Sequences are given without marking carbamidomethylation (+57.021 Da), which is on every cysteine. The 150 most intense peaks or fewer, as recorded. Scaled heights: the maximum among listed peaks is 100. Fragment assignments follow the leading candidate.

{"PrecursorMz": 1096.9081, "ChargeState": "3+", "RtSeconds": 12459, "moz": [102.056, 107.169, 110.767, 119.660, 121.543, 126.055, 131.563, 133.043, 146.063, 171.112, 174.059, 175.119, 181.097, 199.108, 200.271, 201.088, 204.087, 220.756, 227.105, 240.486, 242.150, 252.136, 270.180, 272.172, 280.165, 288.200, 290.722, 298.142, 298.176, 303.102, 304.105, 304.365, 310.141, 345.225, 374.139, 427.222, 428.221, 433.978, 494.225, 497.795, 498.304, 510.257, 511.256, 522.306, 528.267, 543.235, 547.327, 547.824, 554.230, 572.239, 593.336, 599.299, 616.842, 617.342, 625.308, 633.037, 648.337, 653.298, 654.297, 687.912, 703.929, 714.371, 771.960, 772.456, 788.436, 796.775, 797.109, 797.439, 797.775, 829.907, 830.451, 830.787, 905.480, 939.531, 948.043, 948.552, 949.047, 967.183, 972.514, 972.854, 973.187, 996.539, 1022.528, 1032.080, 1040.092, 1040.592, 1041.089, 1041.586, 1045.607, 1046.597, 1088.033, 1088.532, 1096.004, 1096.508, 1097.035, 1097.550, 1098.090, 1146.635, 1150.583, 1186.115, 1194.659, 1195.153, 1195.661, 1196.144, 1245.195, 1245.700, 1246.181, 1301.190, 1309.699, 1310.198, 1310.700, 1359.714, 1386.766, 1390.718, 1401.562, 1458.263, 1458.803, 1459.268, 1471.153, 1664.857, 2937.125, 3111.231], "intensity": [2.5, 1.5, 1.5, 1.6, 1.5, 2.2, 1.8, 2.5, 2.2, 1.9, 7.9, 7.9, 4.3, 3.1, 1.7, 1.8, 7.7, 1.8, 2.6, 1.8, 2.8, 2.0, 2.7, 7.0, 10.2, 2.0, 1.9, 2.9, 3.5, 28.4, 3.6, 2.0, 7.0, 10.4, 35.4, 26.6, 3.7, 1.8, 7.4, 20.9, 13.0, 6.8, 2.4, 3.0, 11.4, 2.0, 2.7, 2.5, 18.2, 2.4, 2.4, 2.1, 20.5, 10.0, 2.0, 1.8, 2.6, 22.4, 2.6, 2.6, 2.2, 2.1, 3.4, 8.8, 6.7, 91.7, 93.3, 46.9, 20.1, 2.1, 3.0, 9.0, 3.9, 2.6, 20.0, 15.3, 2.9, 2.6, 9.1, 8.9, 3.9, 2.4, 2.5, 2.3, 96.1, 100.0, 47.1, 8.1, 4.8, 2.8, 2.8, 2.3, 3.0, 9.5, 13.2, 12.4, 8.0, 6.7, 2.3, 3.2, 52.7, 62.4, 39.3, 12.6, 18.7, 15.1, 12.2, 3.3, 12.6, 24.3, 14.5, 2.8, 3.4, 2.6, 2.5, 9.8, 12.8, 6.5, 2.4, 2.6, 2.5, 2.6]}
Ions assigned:
102.06: imm E
146.06: a1
171.11: internal VA
174.06: b1
175.12: y1
181.10: internal PT-18
199.11: internal PT
201.09: internal EA
280.17: internal PTV-18
298.14: internal EAP
298.18: internal PTV
303.10: b2
304.11: b2 isotope
310.14: internal PPD
345.23: y3
374.14: b3
427.22: internal PTVE
428.22: internal PTVE isotope
494.23: internal PPDPS
497.80: y9^2
528.27: internal PTVET
547.33: y10^2
547.82: y10^2 isotope
554.23: b5-18
572.24: b5
653.30: b6-18
654.30: b6-18 isotope
687.91: y13^2
771.96: y15^2
939.53: y19-17^2
948.04: y19^2
948.55: y19^2 isotope
949.05: y19^2 2nd isotope
1040.09: y21^2
1040.59: y21^2 isotope
1041.09: y21^2 2nd isotope
1041.59: y21^2 3rd isotope
1194.66: y24^2
1195.15: y24^2 isotope
1195.66: y24^2 2nd isotope
1245.20: y25^2
1245.70: y25^2 isotope
1301.19: y26-17^2
1309.70: y26^2
1310.20: y26^2 isotope
1310.70: y26^2 2nd isotope
Peptide matches:
  (ac)-MEAPTVETPPDPSPPSAPAPALVPLRAPDVAR	strong
PTMs: acetylation on the N-terminus
Formula: C146H234N38O46S
Precursor error: +5.0 ppm
Matched intensity: 58%
Bonds covered: 15 of 31
Precursor neutral mass: 3287.702 Da
Order taken from the database: P4-T5, P9-D11, P12-S13, P14-A17, P18-A19, P20-L22, P24-D29, V30-A31

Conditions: The sample was obtained from Homo sapiens. Experimental condition: material: colorectal tissue, microdissected cells (FFPE); clinical group: adenoma. Digestion enzyme: trypsin. The peptide ions were fragmented by HCD.